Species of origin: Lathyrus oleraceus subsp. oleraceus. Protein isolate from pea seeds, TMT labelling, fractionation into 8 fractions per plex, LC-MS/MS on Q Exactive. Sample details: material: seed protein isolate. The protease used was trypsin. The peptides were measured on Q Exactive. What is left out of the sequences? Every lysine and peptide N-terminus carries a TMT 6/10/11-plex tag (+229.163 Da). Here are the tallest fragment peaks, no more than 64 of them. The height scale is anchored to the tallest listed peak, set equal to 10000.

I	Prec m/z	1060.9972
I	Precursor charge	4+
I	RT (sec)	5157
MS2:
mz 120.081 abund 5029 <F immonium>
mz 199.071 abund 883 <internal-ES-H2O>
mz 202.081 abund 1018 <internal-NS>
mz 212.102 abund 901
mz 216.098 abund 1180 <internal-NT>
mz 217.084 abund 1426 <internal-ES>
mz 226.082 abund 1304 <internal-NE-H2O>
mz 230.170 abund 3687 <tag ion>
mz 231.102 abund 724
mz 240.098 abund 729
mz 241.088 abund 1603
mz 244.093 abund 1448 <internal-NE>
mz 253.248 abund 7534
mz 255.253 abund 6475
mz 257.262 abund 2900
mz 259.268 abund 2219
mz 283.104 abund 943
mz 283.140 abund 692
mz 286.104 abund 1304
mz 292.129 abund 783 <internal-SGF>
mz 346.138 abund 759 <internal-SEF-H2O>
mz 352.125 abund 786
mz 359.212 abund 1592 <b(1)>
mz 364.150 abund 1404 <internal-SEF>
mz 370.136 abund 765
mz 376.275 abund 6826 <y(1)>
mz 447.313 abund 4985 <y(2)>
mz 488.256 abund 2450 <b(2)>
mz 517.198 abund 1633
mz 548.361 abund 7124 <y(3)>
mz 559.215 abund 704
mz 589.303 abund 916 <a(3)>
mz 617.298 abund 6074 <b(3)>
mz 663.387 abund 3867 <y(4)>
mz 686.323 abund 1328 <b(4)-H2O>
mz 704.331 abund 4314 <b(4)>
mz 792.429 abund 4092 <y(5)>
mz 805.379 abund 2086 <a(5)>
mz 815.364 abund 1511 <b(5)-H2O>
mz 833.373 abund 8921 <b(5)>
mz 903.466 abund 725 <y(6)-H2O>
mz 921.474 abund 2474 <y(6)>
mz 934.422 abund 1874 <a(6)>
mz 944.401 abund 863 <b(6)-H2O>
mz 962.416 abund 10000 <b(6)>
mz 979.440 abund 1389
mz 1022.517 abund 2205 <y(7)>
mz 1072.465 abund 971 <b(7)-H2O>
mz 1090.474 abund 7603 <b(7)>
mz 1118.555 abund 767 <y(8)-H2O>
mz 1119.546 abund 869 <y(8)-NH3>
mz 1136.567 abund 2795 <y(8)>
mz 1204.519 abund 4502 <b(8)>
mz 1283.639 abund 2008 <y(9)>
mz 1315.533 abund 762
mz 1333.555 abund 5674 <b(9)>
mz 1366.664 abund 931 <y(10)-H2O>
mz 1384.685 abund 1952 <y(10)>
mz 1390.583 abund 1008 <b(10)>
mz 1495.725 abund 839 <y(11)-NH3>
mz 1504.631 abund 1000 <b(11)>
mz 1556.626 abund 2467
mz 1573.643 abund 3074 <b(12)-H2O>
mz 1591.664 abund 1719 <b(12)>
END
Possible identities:
  EEESEEQNEGNSVLSGFSSEFLAQTFNTEEDTAK (secure, 99%)
PTMs: only the fixed ones | Theoretical neutral mass: 4239.9497 Da | Precursor mass error: +2.3 ppm | Bond coverage: 22 of 33 | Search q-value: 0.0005 | Measured neutral mass: 4239.960 Da